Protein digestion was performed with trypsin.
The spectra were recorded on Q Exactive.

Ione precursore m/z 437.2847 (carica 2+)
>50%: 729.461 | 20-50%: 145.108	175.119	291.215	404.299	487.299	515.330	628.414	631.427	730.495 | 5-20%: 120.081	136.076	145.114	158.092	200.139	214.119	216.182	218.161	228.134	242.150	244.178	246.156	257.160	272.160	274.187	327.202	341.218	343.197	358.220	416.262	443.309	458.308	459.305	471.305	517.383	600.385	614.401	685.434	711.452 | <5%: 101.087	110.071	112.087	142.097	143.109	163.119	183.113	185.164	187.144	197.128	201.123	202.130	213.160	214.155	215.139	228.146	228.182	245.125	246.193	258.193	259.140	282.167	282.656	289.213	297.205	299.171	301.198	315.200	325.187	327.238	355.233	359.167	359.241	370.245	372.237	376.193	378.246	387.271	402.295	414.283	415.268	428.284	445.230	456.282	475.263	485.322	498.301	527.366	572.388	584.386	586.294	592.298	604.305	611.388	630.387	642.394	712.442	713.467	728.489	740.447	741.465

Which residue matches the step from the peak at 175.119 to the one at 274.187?
Here the gap is 99.068, a match for valine (V) with its residue mass of 99.068.

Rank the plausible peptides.
(itraq4)-TLGAIVR
Confidence: 0.99

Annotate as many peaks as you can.
112.087	imm(R-NH3)
145.108	cleaved tag
158.092	y1-NH3
175.119	y1
218.161	a1
242.150	LGA internal
246.156	b1
257.160	y2-NH3
274.187	y2
341.218	GAIV internal
355.233	LGAI internal
359.241	b2
370.245	y3-NH3
387.271	y3
416.262	b3
428.284	precursor-H2O^2
458.308	y4
459.305	a4
487.299	b4
498.301	y5-NH3
515.330	y5
572.388	a5
600.385	b5
611.388	y6-NH3
628.414	y6

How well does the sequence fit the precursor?
m/z calculated: 437.2855. Resulting error: -1.9 ppm.

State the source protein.
Peroxisomal multifunctional enzyme type 2 (Hsd17b4, P51660), residues 252 to 258.